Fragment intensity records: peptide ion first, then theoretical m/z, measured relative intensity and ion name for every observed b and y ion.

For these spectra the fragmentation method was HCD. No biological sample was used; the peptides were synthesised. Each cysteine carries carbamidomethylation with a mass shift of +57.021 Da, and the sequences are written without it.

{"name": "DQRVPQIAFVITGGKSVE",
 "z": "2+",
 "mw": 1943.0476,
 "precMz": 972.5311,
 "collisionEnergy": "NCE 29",
 "mzs": [148.060, 244.093, 400.194, 462.256, 499.262, 519.277, 528.285, 576.299, 577.819, 677.346, 684.885, 724.374, 790.430, 837.458, 849.470, 889.499, 899.005, 908.495, 915.018, 1036.567, 1055.563, 1107.604, 1154.632, 1267.716, 1368.763],
 "intensities": [20, 20, 13, 18, 19, 11, 20, 26, 13, 40, 9, 11, 30, 27, 71, 16, 48, 33, 100, 10, 28, 10, 47, 37, 11],
 "assignment": ["y1+", "b2+", "b3+", "y4+", "b4+", "y5+", "b9++", "y6+", "b10++", "y7+", "b12++", "b6+", "y8+", "b7+", "b16++", "y9+", "b17++", "b8+", "y17++", "y10+", "b9+", "y11+", "b10+", "b11+", "b12+"]}

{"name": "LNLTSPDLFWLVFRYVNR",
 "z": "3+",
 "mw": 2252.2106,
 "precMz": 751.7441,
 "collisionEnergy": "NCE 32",
 "mzs": [175.119, 228.134, 341.218, 626.851, 700.385, 756.927, 814.441, 862.967, 906.483, 957.007, 1013.549, 1070.571],
 "intensities": [22, 95, 11, 3, 10, 45, 9, 90, 91, 100, 50, 14],
 "assignment": ["y1+", "b2+", "b3+", "y9++", "y10++", "y11++", "y12++", "y13++", "y14++", "y15++", "y16++", "y17++"]}

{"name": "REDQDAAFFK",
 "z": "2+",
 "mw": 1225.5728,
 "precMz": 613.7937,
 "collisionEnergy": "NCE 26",
 "mzs": [147.113, 286.151, 294.181, 322.635, 358.154, 393.672, 401.178, 441.250, 467.207, 512.287, 529.237, 540.741, 583.324, 644.263, 698.351, 715.301, 786.338, 826.409, 933.406, 941.436, 1070.479, 1080.474],
 "intensities": [45, 3, 72, 1, 7, 12, 28, 24, 5, 6, 2, 2, 35, 50, 1, 16, 73, 11, 100, 2, 3, 46],
 "assignment": ["y1+", "b2+", "y2+", "b5++", "b6++", "b7++", "b3+", "y3+", "b8++", "y4+", "b4+", "b9++", "y5+", "b5+", "y6+", "b6+", "b7+", "y7+", "b8+", "y8+", "y9+", "b9+"]}

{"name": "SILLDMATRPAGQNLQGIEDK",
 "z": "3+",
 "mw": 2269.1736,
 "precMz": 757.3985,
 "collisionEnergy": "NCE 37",
 "mzs": [147.113, 201.123, 262.140, 314.207, 391.182, 504.266, 561.288, 689.346, 734.882, 799.418, 855.454, 864.939, 922.452, 978.994, 1035.536, 1269.643, 1354.715, 1468.758],
 "intensities": [63, 100, 26, 27, 15, 10, 20, 11, 8, 7, 5, 8, 20, 7, 8, 6, 5, 7],
 "assignment": ["y1+", "b2+", "y2+", "b3+", "y3+", "y4+", "y5+", "y6+", "b14++", "y15++", "b16++", "y16++", "y17++", "y18++", "y19++", "y12+", "b13+", "b14+"]}

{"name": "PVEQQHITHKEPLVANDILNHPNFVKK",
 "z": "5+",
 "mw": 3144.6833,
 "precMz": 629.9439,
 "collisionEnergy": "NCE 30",
 "mzs": [147.113, 197.128, 275.208, 326.171, 366.724, 374.276, 435.253, 443.230, 454.230, 480.265, 492.275, 503.944, 513.276, 536.967, 548.817, 605.359, 607.012, 662.872, 719.894, 732.440, 755.412, 772.094, 804.946, 869.499, 910.015, 974.536, 983.542, 1096.626],
 "intensities": [16, 16, 10, 4, 4, 4, 5, 2, 4, 4, 10, 14, 3, 3, 26, 20, 14, 19, 29, 30, 100, 3, 16, 7, 14, 6, 7, 5],
 "assignment": ["y1+", "b2+", "y2+", "b3+", "y6++", "y3+", "y7++", "b11+++", "b4+", "y12+++", "y8++", "y13+++", "b13+++", "y14+++", "y9++", "y10++", "y16+++", "y11++", "y12++", "y6+", "y13++", "y20+++", "y14++", "y7+", "y16++", "y17++", "y8+", "y9+"]}

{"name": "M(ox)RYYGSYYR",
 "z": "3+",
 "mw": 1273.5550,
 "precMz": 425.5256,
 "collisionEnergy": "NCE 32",
 "mzs": [175.119, 234.107, 251.126, 294.642, 304.144, 338.182, 467.207, 501.246, 564.267, 588.278, 630.270, 645.299, 687.292, 774.324, 808.362],
 "intensities": [56, 2, 4, 2, 30, 100, 46, 69, 4, 52, 9, 73, 19, 6, 5],
 "assignment": ["y1+", "b3++", "y3++", "y4++", "b2+", "y2+", "b3+", "y3+", "y8++", "y4+", "b4+", "y5+", "b5+", "b6+", "y6+"]}

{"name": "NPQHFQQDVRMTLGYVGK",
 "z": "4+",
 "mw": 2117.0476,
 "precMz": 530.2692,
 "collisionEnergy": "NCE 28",
 "mzs": [147.113, 204.134, 212.103, 262.147, 303.203, 318.689, 466.266, 512.784, 523.287, 547.952, 562.318, 593.638, 619.832, 668.676, 683.861, 747.890, 752.347, 821.424, 889.954],
 "intensities": [24, 30, 3, 7, 24, 2, 13, 3, 51, 7, 100, 10, 42, 48, 51, 10, 4, 11, 15],
 "assignment": ["y1+", "y2+", "b2+", "y5++", "y3+", "y6++", "y4+", "y9++", "y5+", "y14+++", "y10++", "y15+++", "y11++", "y17+++", "y12++", "y13++", "b6+", "y14++", "y15++"]}

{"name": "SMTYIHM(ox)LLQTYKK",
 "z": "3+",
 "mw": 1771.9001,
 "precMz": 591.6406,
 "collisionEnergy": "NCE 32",
 "mzs": [147.113, 219.080, 275.208, 320.127, 334.192, 438.271, 440.688, 447.276, 520.794, 539.319, 589.324, 645.866, 667.377, 727.397, 777.921, 780.461, 880.369, 893.545, 1040.581, 1177.640],
 "intensities": [89, 48, 49, 10, 8, 30, 7, 9, 7, 51, 60, 25, 47, 21, 100, 71, 7, 64, 18, 7],
 "assignment": ["y1+", "b2+", "y2+", "b3+", "y5++", "y3+", "b7++", "y7++", "y8++", "y4+", "y9++", "y10++", "y5+", "y11++", "y12++", "y6+", "b7+", "y7+", "y8+", "y9+"]}

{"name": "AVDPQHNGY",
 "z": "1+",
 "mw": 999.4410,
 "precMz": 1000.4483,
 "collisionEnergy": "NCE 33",
 "mzs": [490.204, 648.310, 715.316, 762.353, 830.343],
 "intensities": [96, 23, 100, 21, 11],
 "assignment": ["y4+", "b6+", "y6+", "b7+", "y7+"]}

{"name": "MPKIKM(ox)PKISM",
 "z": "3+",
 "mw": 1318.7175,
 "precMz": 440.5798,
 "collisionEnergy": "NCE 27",
 "mzs": [150.058, 229.101, 237.090, 288.165, 350.174, 357.195, 361.682, 373.209, 425.730, 470.280, 478.269, 482.272, 485.782, 542.324, 546.319, 575.322, 585.841, 594.846, 598.375, 722.358, 850.453, 963.537],
 "intensities": [9, 1, 7, 1, 1, 2, 1, 2, 1, 3, 1, 2, 1, 3, 10, 13, 12, 100, 2, 2, 2, 3],
 "assignment": ["y1+", "b2+", "y2+", "y5++", "y3+", "b3+", "y6++", "b6++", "y7++", "b4+", "y4+", "y8++", "b8++", "b9++", "y9++", "y5+", "b10++", "y10++", "b5+", "y6+", "y7+", "y8+"]}